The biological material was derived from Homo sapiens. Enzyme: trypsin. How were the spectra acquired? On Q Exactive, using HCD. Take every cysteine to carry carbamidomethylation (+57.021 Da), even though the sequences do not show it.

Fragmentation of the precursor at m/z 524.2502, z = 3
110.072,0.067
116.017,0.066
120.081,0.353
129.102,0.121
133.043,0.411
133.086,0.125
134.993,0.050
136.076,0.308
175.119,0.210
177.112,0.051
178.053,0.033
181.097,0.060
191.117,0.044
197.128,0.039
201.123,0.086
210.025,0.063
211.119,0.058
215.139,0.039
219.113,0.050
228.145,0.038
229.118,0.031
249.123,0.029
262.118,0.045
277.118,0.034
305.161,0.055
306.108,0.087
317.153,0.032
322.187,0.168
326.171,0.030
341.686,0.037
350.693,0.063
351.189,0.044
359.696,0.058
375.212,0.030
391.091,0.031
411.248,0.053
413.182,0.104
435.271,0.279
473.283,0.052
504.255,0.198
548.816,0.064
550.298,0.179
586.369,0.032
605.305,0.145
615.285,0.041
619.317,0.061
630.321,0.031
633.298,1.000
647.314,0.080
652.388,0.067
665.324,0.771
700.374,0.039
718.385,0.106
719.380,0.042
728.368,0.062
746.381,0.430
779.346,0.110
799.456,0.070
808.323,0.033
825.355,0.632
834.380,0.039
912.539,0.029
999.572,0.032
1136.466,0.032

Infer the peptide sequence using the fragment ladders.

With a charge of 3+, the precursor at m/z 524.2502 amounts to 1569.729 Da as a neutral molecule.

The y series goes from the C-terminus, and its starting value is water plus a proton (19.018):
y1 175.119: +156.101 = R
y2 322.187: +147.068 = F
y3 435.271: +113.084 = L/I
y4 550.298: +115.027 = D
y5 665.324: +115.026 = possibly D
y6 825.355: +160.031 = C(+57.02)
Step from the last y ion to MH+: 745.38 = an unread stretch

From a start of one proton (1.007), the b ions read from the N-terminal end:
b2 228.145: +227.138 = possibly A + R, or L/I + N, or Q + V
b3 375.212: +147.067 = F
b4 504.255: +129.043 = E
b5 633.298: +129.043 = E
b6 746.381: +113.083 = L/I
b? 1136.466: +390.085 = an unread stretch
End of the b ladder to MH+ - H2O: 416.26 = an unread stretch

From these steps alone: <gap 227.138>FEELC<gap 115.026>DLFR. Any L could be I.

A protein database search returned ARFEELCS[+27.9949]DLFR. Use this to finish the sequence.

Gap 227.138 -> AR (227.138)
Gap 115.026 -> S[+27.9949] (115.027)
Its calculated mass is 1569.725 Da, and the precursor gives 1569.729.

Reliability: high, 90%
Assigned peaks: 175.119 y1, 322.187 y2, 435.271 y3, 550.298 y4, 665.324 y5, 825.355 y6, 413.182 y6^2, 228.145 b2, 375.212 b3, 504.255 b4, 633.298 b5, 317.153 b5^2, 746.381 b6, 1136.466 b9, 305.161 y2-NH3, 647.314 y5-H2O, 808.323 y6-NH3, 211.119 b2-NH3, 615.285 b5-H2O, 728.368 b6-H2O, 605.305 a5, 718.385 a6, 201.123 internal DL-CO, 229.118 internal DL, 249.123 internal FE-CO, 277.118 internal FE, 391.091 internal CS[+27.9949]D, 120.081 Imm-F, 133.043 Imm-C(cam)